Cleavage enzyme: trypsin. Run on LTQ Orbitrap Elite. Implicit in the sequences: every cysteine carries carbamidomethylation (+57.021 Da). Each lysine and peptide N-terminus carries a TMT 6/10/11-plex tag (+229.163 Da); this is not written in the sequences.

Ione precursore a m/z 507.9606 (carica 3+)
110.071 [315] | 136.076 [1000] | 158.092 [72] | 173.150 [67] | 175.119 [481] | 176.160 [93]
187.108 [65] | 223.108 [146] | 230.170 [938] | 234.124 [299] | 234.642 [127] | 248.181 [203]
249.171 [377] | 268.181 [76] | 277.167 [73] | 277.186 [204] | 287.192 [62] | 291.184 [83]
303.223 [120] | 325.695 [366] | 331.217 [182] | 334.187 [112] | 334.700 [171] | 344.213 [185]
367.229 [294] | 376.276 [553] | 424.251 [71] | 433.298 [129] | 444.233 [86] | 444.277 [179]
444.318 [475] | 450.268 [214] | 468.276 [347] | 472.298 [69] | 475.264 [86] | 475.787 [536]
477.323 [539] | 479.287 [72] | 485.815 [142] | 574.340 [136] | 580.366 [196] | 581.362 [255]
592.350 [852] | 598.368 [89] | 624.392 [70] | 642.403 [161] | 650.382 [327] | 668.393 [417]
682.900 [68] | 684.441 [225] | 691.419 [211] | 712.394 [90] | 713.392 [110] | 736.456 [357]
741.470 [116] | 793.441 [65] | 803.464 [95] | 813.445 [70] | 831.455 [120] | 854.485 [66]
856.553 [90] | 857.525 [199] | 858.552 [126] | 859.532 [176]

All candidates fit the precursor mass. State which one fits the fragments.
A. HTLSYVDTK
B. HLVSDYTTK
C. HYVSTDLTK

Choice A (HTLSYVDTK). b and y ions with a match: 13 for A, 3 for B and 3 for C.

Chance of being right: 0.99
Peak annotations:
y1	376.276
y2	477.323
y3	592.350
y4	691.419
y5	854.485
b1	367.229
b2	468.276
b2^2	234.642
b3	581.362
b3^2	291.184
b4	668.393
b4^2	334.700
b5	831.455
y3-H2O	574.340
b2-H2O	450.268
b4-H2O	650.382
b4-H2O^2	325.695
b5-H2O	813.445
a5	803.464
imm H	110.071
imm Y	136.076
cleaved tag	230.170